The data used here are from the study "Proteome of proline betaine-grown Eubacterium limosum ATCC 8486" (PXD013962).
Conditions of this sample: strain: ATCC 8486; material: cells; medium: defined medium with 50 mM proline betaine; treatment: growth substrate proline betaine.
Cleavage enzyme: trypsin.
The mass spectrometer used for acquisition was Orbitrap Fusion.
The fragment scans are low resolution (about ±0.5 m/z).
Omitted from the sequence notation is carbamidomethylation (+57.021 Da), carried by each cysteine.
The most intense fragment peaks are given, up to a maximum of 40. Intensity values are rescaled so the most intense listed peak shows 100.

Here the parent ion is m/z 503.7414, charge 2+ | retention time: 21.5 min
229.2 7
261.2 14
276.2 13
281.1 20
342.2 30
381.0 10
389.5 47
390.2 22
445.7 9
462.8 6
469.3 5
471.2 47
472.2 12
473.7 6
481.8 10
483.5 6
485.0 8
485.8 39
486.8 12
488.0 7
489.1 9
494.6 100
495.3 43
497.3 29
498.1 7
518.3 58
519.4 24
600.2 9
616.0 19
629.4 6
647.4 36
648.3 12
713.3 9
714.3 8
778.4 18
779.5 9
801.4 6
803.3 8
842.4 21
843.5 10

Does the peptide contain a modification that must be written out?
Modifications to report: none.

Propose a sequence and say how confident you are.
EVMEEIEK, 99%

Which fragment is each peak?
276.2  y2+ +EK
518.3  y4+ +EI
647.4  y5+ +E
778.4  y6+ +M
389.5  y6++
229.2  b2+ +EV
489.1  b4+ +ME
629.4  y5-H2O+
342.2  b3-H2O+
471.2  b4-H2O+
600.2  b5-H2O+
713.3  b6-H2O+
842.4  b7-H2O+
494.6  p-H2O++
472.2  b4-H2O+ M+1
519.4  y4+ M+1
648.3  y5+ M+1
779.5  y6+ M+1
843.5  b7-H2O+ M+1

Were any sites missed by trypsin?
None were missed.